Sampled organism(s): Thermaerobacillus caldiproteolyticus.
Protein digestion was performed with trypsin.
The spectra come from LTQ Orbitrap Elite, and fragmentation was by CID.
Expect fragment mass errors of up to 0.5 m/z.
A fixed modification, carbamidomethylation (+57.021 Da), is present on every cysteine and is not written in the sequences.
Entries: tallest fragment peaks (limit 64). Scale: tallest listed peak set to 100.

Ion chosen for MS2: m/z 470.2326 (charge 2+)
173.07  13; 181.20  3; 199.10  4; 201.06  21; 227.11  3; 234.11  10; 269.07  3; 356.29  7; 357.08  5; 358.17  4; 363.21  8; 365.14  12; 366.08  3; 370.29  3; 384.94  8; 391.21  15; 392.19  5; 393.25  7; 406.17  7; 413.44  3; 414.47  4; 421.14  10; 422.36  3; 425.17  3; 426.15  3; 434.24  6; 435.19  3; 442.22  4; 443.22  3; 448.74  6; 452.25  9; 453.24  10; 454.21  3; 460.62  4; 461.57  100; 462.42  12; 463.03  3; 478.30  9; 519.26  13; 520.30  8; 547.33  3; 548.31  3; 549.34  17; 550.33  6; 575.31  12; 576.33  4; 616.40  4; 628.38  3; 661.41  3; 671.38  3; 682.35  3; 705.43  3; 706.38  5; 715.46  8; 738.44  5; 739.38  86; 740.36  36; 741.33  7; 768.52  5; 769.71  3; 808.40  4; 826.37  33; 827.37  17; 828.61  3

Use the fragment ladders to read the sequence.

Precursor m/z = 470.2326, charge = 2+, neutral mass = 938.451 Da.

Series: y; read from: C-terminus; start: water plus a proton (19.018):
y2 269.07: +250.05 = a gap, perhaps H + L/I, or S + Y
y3 406.17: +137.10 = H
y4 519.26: +113.09 = L/I
y5 682.35: +163.09 = Y
y6 739.38: +57.03 = G
y7 826.37: +86.99 = S
Between the last y ion and the whole peptide (MH+): 113.09 = L/I

b series, read from the N-terminus, starting from a proton (1.007):
b2 201.06: +200.05 = a gap, perhaps A + E, or L/I + S, or T + V
b4 421.14: +220.08 = a gap, perhaps G + Y
b6 671.38: +250.24 = a gap, perhaps H + L/I, or S + Y
Last b -> MH+ - H2O (whole peptide): 250.07 = a gap, perhaps H + L/I, or S + Y

Result: LSGYLH{250.05}, incomplete where a mass is shown. L is written for L/I.

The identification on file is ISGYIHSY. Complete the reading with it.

The gap of 250.05 is SY, calculated 250.095.
Total: 938.450 Da calculated, 938.451 Da from the precursor.

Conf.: very strong
Peak assignments: 269.07 (y(2)+), 406.17 (y(3)+), 519.26 (y(4)+), 682.35 (y(5)+), 739.38 (y(6)+), 826.37 (y(7)+), 201.06 (b(2)+), 421.14 (b(4)+), 671.38 (b(6)+), 808.40 (y(7)-H2O+), 173.07 (a(2)+), 393.25 (a(4)+), 461.57 (prec-H2O++), 740.36 (y(6)+ 13C), 827.37 (y(7)+ 13C)